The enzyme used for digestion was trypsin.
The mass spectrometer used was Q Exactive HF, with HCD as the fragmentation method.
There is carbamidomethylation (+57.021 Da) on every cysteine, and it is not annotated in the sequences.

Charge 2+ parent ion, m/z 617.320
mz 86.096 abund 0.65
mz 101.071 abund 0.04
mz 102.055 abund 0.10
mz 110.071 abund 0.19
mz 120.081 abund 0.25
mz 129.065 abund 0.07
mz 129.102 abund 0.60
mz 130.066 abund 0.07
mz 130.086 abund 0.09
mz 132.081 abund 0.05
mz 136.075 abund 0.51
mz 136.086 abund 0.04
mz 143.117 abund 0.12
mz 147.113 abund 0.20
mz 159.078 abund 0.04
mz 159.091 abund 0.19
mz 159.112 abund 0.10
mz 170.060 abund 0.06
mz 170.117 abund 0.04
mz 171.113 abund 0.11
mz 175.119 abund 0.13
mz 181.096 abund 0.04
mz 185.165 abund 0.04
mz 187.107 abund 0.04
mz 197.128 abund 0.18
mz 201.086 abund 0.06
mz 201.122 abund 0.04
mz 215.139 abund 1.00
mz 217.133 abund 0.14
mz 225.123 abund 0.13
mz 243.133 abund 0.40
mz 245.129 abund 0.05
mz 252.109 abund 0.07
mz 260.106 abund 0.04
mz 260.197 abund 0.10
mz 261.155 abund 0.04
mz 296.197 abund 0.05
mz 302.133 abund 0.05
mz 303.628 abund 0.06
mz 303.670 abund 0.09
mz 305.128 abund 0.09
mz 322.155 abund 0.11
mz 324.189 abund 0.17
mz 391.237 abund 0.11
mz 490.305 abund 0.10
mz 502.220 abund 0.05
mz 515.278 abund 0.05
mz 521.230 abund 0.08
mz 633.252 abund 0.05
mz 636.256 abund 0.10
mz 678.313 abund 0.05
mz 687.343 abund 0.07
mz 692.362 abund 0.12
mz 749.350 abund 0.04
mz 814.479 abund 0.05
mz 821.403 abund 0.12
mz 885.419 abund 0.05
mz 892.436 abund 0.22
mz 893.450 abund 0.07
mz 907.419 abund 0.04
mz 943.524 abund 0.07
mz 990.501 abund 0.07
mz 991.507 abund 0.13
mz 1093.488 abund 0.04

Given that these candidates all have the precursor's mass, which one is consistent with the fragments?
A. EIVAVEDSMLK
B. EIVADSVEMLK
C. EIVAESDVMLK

Which one? C, EIVAESDVMLK. Matching the b and y ions to the spectrum gives 7 for A, 7 for B and 9 for C.

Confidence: firm
Peak annotations:
| m/z | ion |
|---|---|
| 147.113 | y(1) |
| 260.197 | y(2) |
| 391.237 | y(3) |
| 490.305 | y(4) |
| 692.362 | y(6) |
| 821.403 | y(7) |
| 892.436 | y(8) |
| 991.507 | y(9) |
| 243.133 | b(2) |
| 129.102 | y(1)-H2O |
| 130.086 | y(1)-NH3 |
| 225.123 | b(2)-H2O |
| 324.189 | b(3)-H2O |
| 102.055 | a(1) |
| 215.139 | a(2) |
| 143.117 | internal-VA-CO |
| 171.113 | internal-VA |
| 201.086 | internal-AE |
| 302.133 | internal-SDV |
| 86.096 | imm(L/I) |